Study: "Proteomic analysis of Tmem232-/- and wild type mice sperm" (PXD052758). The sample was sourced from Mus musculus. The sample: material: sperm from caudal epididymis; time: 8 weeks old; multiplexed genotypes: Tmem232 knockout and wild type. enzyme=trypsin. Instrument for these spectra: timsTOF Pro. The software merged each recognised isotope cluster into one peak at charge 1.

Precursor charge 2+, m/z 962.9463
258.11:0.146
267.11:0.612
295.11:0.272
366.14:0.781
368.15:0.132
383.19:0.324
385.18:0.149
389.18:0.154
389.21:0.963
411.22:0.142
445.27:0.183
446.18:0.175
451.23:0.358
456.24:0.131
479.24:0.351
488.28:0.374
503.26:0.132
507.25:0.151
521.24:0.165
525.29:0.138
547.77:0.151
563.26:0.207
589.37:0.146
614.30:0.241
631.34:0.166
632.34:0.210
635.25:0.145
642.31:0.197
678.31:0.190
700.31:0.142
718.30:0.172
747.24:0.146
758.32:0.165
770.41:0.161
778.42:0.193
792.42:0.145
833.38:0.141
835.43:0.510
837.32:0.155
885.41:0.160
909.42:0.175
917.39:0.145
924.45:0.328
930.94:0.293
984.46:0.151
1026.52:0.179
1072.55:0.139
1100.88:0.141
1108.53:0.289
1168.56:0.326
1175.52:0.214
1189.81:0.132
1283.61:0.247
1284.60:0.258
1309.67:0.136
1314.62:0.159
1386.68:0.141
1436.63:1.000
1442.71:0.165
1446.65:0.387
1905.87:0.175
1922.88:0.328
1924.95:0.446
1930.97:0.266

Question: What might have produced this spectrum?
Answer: M(+15.99)FAIYDGFEGFAN(+0.98)GQIK [0.95]

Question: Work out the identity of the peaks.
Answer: y4 = 445.27; y6 = 631.34; y7 = 778.42; y8 = 835.43; y11 = 1168.56; y12 = 1283.61; y13 = 1446.65; b2 = 295.11; b3 = 366.14; b4 = 479.24; y10-NH3(2+) = 547.77; a2 = 267.11; a4 = 451.23